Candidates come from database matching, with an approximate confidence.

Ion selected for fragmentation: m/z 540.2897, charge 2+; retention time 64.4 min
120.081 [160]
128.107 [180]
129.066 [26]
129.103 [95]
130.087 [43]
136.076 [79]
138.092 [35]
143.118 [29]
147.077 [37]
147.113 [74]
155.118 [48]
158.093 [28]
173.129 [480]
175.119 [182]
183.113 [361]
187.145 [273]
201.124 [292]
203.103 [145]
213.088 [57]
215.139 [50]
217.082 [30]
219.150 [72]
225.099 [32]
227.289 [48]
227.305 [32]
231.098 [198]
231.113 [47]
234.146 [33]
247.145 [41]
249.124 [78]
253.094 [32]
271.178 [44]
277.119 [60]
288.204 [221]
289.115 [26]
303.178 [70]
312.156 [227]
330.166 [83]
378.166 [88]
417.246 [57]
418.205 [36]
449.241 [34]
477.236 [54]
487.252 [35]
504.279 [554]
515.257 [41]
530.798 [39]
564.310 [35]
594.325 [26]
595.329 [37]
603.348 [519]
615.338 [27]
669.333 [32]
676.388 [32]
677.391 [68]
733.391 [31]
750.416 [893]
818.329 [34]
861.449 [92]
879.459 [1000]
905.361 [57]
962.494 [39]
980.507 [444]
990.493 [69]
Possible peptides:
#1 VTEFVSELR, probability 99%
Mods: none
Chemical formula: C48H78N12O16
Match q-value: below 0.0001
Measured neutral mass: 1078.565 Da
Stretches of unproven order: none
Marked peaks:
175.119	y1
288.204	y2
417.246	y3
504.279	y4
603.348	y5
750.416	y6
879.459	y7
980.507	y8
201.124	b2
330.166	b3
477.236	b4
158.093	y1-NH3
271.178	y2-NH3
487.252	y4-NH3
733.391	y6-NH3
861.449	y7-H2O
962.494	y8-H2O
183.113	b2-H2O
312.156	b3-H2O
173.129	a2
449.241	a4
203.103	int. TE-CO
213.088	int. TE-H2O
217.082	int. SE
219.150	int. FV-CO
231.098	int. TE
247.145	int. FV
249.124	int. EF-CO
277.119	int. EF
378.166	int. TEF
120.081	imm(F)

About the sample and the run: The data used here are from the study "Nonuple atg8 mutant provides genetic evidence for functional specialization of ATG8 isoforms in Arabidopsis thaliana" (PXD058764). Organism of origin: Arabidopsis thaliana. Recorded for this sample: strain: Col-0; material: seedlings, 7-day-old; extract: streptavidin pull-down of biotinylated proteins, on-bead trypsin digest. Proteins were cut into peptides with trypsin. Fragmentation by HCD; spectra measured on Orbitrap Exploris 480.